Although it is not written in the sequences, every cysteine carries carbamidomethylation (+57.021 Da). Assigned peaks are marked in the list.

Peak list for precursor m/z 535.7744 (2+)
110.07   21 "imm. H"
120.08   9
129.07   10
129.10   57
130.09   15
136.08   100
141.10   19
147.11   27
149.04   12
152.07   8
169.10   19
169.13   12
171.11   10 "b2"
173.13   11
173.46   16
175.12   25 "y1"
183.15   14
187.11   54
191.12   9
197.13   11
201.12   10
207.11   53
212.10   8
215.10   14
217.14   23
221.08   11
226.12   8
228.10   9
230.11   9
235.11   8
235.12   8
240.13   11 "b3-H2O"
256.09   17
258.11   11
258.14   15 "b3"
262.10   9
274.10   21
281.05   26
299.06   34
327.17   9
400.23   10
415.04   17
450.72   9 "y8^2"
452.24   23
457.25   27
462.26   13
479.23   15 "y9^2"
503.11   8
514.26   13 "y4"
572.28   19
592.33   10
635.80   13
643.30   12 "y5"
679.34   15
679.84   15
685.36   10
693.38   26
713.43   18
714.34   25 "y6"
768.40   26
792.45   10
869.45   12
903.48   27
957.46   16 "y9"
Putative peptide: IGSVAEHMAR
Conf.: probable
Molecular formula: C44H75N15O14S
Calculated monoisotopic mass: 1069.5339 Da
Precursor mass error: +0.4 ppm
Matched intensity: 15%
Bond coverage: 7 of 9

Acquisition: Proteolysis: trypsin. MS instrument: Orbitrap Fusion | fragmentation: HCD.